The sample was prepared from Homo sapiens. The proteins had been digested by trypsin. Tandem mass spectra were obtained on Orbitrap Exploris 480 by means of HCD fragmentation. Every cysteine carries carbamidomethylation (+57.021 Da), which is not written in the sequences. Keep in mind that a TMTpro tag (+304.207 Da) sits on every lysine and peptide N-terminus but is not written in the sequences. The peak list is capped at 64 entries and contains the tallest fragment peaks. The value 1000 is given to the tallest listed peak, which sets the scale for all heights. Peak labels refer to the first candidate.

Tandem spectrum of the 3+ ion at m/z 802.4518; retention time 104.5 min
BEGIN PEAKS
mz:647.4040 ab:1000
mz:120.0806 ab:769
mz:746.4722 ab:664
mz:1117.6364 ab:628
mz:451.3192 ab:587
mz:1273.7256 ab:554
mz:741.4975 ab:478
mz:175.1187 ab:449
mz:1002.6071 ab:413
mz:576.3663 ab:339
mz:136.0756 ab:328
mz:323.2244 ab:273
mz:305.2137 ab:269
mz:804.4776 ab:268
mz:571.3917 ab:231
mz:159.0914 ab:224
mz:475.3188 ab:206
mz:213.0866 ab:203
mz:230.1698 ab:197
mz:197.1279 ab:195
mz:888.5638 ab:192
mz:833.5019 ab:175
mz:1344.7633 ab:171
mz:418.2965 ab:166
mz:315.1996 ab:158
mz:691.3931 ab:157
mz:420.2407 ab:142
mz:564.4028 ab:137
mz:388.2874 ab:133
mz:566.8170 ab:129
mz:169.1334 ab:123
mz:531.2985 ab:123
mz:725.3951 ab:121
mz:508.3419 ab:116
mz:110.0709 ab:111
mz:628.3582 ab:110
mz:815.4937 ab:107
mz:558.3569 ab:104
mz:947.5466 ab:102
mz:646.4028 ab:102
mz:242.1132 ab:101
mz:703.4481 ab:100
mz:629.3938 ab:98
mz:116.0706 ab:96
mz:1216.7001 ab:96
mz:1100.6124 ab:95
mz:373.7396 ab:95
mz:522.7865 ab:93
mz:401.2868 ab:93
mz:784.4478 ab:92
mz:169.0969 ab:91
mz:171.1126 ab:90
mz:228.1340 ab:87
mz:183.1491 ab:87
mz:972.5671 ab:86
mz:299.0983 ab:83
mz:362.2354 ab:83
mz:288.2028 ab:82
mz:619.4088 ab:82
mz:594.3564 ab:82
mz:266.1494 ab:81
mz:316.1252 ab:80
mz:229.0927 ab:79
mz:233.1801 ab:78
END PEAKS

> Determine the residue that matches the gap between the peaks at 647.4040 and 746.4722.
That is a gap of 99.0682, so it matches valine (V) (residue mass 99.0684).

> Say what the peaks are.
y1+ +R at 175.12, y2+ +L at 288.20, y3+ +L at 401.29, y5+ +GL at 571.39, y7+ +GL at 741.50, y8+ +F at 888.56, y9+ +N at 1002.61, y10+ +D at 1117.64, y11+ +V at 1216.70, y12+ +G at 1273.73, y13+ +A at 1344.76, b1+ +G at 362.24, b2+ +L at 475.32, b3+ +T at 576.37, b4+ +A at 647.40, b5+ +V at 746.47, b6+ +S at 833.50, b7+ +N at 947.55, y10-NH3+ at 1100.61, y12-H2O++ at 628.36, b3-H2O+ at 558.36, b4-H2O+ at 629.39, b6-H2O+ at 815.49, a4+ at 619.41, internal-AV at 171.11, internal-AGV at 228.13, internal-NN at 229.09, internal-SNN at 316.13, immonium F at 120.08, tag ion at 305.21

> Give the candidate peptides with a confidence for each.
GLTAVSNNAGVDNFGLGLLLR (near certain, 99%)

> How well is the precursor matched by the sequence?
Calculation gives m/z 802.4539, hence an error of -2.6 ppm.